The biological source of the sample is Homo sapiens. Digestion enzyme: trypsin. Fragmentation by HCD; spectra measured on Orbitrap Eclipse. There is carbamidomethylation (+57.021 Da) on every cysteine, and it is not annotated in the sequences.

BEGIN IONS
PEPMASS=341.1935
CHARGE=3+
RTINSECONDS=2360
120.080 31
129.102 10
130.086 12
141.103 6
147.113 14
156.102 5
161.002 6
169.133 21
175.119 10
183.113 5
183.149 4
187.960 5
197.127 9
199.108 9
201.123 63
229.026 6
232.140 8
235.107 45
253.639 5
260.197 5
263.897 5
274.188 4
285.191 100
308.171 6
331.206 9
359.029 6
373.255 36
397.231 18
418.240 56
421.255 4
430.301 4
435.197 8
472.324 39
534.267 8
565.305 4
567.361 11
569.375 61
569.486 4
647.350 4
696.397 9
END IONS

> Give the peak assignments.
201.12 (a2+), 397.23 (y7++), 147.11 (y1+), 130.09 (y1-NH3+), 567.36 (y5+), 129.10 (y1-H2O+), 696.40 (y6+), 435.20 (internal PEHA), 534.27 (internal PEHAV), 308.17 (internal HAV), 260.20 (y2+), 430.30 (y4+), 647.35 (internal PEHAVL), 421.26 (internal HAVL)

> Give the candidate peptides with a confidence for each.
DLPEHAVLK
Conf.: almost certain

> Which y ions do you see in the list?
y1, y2, y4, y5, y6 and y7.

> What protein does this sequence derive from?
Heterogeneous nuclear ribonucleoprotein U (HNRNPU, Q00839), residues 627 to 635.

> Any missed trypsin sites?
There are none.